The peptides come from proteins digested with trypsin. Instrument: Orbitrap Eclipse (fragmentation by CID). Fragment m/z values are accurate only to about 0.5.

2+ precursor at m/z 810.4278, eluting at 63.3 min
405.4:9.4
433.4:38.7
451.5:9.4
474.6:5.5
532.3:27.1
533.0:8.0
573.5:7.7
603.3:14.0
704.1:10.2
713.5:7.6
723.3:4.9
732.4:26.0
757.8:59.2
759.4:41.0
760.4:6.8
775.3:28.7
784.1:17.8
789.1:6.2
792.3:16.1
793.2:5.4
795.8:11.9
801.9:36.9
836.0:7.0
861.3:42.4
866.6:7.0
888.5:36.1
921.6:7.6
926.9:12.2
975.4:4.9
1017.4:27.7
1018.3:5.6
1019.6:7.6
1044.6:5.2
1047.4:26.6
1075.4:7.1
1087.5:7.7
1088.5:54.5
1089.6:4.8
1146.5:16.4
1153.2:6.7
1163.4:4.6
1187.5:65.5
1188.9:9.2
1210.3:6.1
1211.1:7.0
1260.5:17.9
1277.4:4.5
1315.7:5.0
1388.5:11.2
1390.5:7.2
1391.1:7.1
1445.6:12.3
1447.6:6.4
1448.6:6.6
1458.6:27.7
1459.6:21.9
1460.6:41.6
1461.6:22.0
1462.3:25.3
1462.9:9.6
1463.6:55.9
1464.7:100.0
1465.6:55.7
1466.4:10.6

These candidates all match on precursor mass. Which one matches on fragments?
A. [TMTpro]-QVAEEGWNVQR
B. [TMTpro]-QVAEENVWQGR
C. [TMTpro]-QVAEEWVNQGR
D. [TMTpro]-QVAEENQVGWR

C; [TMTpro]-QVAEEWVNQGR.

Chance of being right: 99%
Peak assignments:
a1	405.4
b1	433.4
b2	532.3
y5	573.5
b3	603.3
b4	732.4
y6	759.4
y6 isotope	760.4
b5	861.3
y7	888.5
y8	1017.4
y8 isotope	1018.3
a6	1019.6
b6	1047.4
y9	1088.5
y9 isotope	1089.6
b7	1146.5
y10	1187.5
b8	1260.5
b9	1388.5
b10	1445.6